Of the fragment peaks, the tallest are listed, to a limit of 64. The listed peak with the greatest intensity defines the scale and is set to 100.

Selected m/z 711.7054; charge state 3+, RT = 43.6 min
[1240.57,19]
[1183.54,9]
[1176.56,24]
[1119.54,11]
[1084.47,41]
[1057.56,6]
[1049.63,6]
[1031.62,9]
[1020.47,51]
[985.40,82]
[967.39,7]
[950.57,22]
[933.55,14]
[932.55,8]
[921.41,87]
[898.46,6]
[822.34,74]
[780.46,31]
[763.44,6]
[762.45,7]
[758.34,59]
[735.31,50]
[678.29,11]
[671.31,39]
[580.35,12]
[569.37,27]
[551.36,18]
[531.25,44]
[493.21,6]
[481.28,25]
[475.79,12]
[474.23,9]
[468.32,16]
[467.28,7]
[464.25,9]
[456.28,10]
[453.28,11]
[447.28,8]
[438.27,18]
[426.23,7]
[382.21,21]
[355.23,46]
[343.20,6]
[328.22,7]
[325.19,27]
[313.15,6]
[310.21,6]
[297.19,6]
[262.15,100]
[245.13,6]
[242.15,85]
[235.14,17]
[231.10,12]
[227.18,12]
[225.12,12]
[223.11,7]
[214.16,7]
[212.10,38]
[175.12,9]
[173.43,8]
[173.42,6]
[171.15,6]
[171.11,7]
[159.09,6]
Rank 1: IQLLTPNIGVVYSGM(+15.99)GPDSR (prob. 0.99)
PTMs: oxidation on M15
Chemical formula: C93H153N25O30S
Intensity explained: 89%
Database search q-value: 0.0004
Residues whose order the peaks leave open: I1-Q2, P6-N7, P17-D18
Peaks accounted for:
[1240.57,19] [y12+]
[1183.54,9] [y11+]
[1176.56,24] [y12-CH4SO+]
[1119.54,11] [y11-CH4SO+]
[1084.47,41] [y10+]
[1057.56,6] [n/a]
[1049.63,6] [b10+]
[1031.62,9] [b10-H2O+]
[1020.47,51] [y10-CH4SO+]
[985.40,82] [y9+]
[967.39,7] [y9-H2O+]
[950.57,22] [b9+]
[933.55,14] [b9-NH3+]
[932.55,8] [b9-H2O+]
[921.41,87] [y9-CH4SO+]
[898.46,6] [n/a]
[822.34,74] [y8+]
[780.46,31] [b7+]
[763.44,6] [b7-NH3+]
[762.45,7] [b7-H2O+]
[758.34,59] [y8-CH4SO+]
[735.31,50] [y7+]
[678.29,11] [y6+]
[671.31,39] [y7-CH4SO+]
[580.35,12] [internal PNIGVV]
[569.37,27] [b5+]
[551.36,18] [b5-H2O+]
[531.25,44] [y5+]
[493.21,6] [y9++]
[481.28,25] [internal PNIGV]
[475.79,12] [n/a]
[474.23,9] [y4+]
[468.32,16] [b4+]
[467.28,7] [n/a]
[464.25,9] [n/a]
[456.28,10] [internal QLLT]
[453.28,11] [n/a]
[447.28,8] [n/a]
[438.27,18] [n/a]
[426.23,7] [internal LTPN]
[382.21,21] [internal PNIG]
[355.23,46] [b3+]
[343.20,6] [n/a]
[328.22,7] [internal LLT]
[325.19,27] [internal PNI]
[313.15,6] [internal TPN]
[310.21,6] [internal LLT-H2O]
[297.19,6] [n/a]
[262.15,100] [y2+]
[245.13,6] [y2-NH3+]
[242.15,85] [b2+]
[235.14,17] [n/a]
[231.10,12] [n/a]
[227.18,12] [internal LL]
[225.12,12] [b2-NH3+]
[223.11,7] [n/a]
[214.16,7] [a2+]
[212.10,38] [internal PN]
[175.12,9] [y1+]
[173.43,8] [n/a]
[173.42,6] [n/a]
[171.15,6] [n/a]
[171.11,7] [internal IG]
[159.09,6] [n/a]

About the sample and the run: The protease here was trypsin. Mass spectrometer: Orbitrap Fusion. Fragmentation method: HCD.